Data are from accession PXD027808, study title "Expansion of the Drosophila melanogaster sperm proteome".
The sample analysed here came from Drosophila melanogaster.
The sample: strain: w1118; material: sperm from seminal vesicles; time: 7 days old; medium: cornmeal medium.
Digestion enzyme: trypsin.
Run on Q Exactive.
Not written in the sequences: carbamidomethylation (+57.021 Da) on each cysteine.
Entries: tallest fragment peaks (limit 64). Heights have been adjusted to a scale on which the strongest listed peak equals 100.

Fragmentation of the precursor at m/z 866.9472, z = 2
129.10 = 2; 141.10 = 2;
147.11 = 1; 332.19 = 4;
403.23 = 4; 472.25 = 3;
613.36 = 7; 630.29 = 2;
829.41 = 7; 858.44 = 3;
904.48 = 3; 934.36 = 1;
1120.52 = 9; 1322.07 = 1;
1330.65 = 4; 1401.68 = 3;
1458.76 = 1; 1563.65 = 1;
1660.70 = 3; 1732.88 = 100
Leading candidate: TRVDELDYGAPLAGQK [probable, 90%]
Molecular formula: C75H121N21O26 | Error: +0.4 ppm | Share of listed intensity explained: 93% | Cleavages seen: 6 of 15 | Protein: Succinate dehydrogenase [ubiquinone] flavoprotein subunit, mitochondrial (SdhAL, Q8SX97) | Location: 587-602 | Precursor neutral mass: 1731.880 Da | Order not shown by the fragments: T1-D4, E5-D7, Y8-A10, P11-L12, G14-Q15
Peak annotations: y1-H2O (129.10); y1 (147.11); y3 (332.19); y4 (403.23); b4 (472.25); y6 (613.36); b7 (829.41); parent-NH3^2 (858.44); y9 (904.48); b10 (1120.52); b12 (1330.65); b13 (1401.68); parent (1732.88)